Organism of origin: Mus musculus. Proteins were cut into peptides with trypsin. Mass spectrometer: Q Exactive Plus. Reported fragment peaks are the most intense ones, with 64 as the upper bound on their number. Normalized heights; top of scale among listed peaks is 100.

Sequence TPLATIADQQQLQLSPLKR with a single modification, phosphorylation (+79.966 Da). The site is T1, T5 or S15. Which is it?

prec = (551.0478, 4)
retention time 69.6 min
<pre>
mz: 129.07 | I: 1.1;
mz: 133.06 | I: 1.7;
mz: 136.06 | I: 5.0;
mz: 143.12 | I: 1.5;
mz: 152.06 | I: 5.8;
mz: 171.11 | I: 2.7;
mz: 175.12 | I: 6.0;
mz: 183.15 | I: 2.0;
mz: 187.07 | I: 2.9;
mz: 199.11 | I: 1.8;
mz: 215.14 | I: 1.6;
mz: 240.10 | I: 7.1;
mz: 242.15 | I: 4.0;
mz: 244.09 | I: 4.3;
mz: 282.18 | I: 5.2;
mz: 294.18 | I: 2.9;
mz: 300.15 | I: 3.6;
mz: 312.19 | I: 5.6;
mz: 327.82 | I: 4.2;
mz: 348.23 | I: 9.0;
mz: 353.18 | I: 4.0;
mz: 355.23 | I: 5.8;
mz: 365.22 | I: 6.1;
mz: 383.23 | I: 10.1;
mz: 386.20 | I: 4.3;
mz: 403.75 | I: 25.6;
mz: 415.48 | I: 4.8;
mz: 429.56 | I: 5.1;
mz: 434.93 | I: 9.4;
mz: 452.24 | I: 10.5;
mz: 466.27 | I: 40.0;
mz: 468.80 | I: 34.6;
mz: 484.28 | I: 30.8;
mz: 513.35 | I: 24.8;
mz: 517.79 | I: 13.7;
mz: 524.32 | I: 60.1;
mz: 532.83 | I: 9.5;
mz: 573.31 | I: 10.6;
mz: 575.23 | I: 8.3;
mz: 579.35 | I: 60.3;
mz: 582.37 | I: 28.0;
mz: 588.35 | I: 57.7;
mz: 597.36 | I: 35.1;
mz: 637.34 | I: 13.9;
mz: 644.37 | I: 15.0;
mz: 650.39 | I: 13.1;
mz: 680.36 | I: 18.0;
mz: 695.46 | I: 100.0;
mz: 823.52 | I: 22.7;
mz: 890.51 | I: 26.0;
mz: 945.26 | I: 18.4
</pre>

The modification is on S15: TPLATIADQQQLQLS[Phospho]PLKR. b5 at 484.28, y8^2+ at 517.79 and y5 at 680.36 can be matched with the modification on S15, but not with it on T5. Agreement with b5 at 484.28, y8^2+ at 517.79 and y5 at 680.36 is found for S15 but not for T1.

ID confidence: almost certain
Explained peaks:
  175.12 y1
  513.35 y4
  680.36 y5
  517.79 y8^2+
  573.31 y14^3+
  199.11 b2
  312.19 b3
  383.23 b4
  484.28 b5
  597.36 b6
  582.37 y5-H3PO4
  695.46 y6-H3PO4
  348.23 y6-H3PO4^2+
  823.52 y7-H3PO4
  452.24 y7-H2O^2+
  468.80 y8-H3PO4^2+
  532.83 y9-H3PO4^2+
  637.34 y10-NH3^2+
  294.18 b3-H2O
  365.22 b4-H2O
  466.27 b5-H2O
  579.35 b6-H2O
  650.39 b7-H2O
  171.11 a2
  355.23 a4
  187.07 int(AD)
  215.14 int(TI)
  242.15 int(QL)
  244.09 int(DQ)
  282.18 int(PLA)